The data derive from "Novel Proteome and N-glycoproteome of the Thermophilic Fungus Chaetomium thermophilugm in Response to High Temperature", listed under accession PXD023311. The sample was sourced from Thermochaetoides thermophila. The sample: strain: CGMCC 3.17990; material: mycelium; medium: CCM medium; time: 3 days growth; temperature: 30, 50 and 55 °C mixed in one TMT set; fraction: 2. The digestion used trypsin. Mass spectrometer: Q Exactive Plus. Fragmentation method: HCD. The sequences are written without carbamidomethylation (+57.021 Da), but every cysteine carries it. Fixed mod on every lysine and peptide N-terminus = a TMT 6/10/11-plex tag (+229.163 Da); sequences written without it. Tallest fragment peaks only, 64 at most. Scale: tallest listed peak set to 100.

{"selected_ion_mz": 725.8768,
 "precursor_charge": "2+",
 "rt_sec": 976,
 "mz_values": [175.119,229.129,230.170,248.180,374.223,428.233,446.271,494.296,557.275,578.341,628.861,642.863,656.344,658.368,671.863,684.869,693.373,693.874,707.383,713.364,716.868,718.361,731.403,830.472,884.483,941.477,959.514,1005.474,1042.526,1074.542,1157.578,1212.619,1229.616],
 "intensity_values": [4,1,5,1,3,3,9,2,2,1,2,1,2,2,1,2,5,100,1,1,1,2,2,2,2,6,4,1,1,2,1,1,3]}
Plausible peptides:
  M[+15.9949]DEVGLDTVAR (confidence 90%)
Mods: oxidation on M1; Molecular formula: C57[13C]4H104N15[15N]O22S; Theoretical neutral mass: 1449.7336 Da; Bonds covered: 6 of 10; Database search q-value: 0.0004; Species: Chaetomium thermophilum; Precursor neutral mass: 1449.739 Da
Peak identities:
- y1 +R, 175.119
- y4 +TVA, 446.271
- y7 +GLD, 731.403
- y8 +V, 830.472
- y9 +E, 959.514
- y10 +D, 1074.542
- b7, 1005.474
- y2-NH3, 229.129
- b2-CH4SO, 428.233
- b3-CH4SO, 557.275
- b4-CH4SO, 656.344
- b5-CH4SO, 713.364
- b7-CH4SO, 941.477
- b8-CH4SO, 1042.526
- parent-CH4SO++, 693.874
- parent-H2O++, 716.868
- intact tag, 230.170